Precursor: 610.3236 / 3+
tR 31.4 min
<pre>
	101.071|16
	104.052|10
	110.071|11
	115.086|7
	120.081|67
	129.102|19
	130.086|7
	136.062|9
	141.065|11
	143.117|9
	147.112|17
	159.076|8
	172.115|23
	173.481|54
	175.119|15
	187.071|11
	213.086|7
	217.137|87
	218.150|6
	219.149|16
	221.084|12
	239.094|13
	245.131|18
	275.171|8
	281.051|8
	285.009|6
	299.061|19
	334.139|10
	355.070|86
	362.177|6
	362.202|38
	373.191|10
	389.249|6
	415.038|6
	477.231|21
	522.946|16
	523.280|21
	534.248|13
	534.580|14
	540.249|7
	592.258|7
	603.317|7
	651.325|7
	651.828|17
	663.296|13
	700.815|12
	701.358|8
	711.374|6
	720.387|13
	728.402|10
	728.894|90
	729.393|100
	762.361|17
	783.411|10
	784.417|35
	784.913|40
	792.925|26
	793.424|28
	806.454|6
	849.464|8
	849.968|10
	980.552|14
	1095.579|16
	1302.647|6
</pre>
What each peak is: 147.112 -> y1, 218.150 -> y2, 275.171 -> y3, 362.202 -> y4, 477.231 -> y5, 592.258 -> y6, 663.296 -> y7, 762.361 -> y8, 728.894 -> y14++, 792.925 -> y15++, 849.464 -> y16++, 245.131 -> b2, 373.191 -> b3, 129.102 -> y1-H2O, 130.086 -> y1-NH3, 720.387 -> y14-NH3++, 784.417 -> y15-NH3++, 217.137 -> a2, 101.071 -> immonium Q, 104.052 -> immonium M, 729.393 -> y14++ isotope, 784.913 -> y15-NH3++ isotope, 793.424 -> y15++ isotope, 849.968 -> y16++ isotope
Likeliest peptide: MIQPQTRLVVADN[Deamidated]SGAK
Certainty: 99%
Other possibilities: none
Modified residues: deamidation on N13
Molecular formula: C77H133N23O26S
Mass error: -1.3 ppm
Matched intensity: 51%
From protein: Large ribosomal subunit protein uL14 (rplN, T0D825)
Precursor neutral mass: 1827.949 Da
Order not fixed by the main ion series: P4-V9

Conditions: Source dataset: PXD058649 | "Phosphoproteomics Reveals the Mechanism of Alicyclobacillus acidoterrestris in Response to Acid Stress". The specimen is from Alicyclobacillus acidoterrestris. Sample details: material: cells; medium: AAM medium. Cleavage enzyme: trypsin. The instrument in this experiment was Q Exactive HF; ions were fragmented by HCD.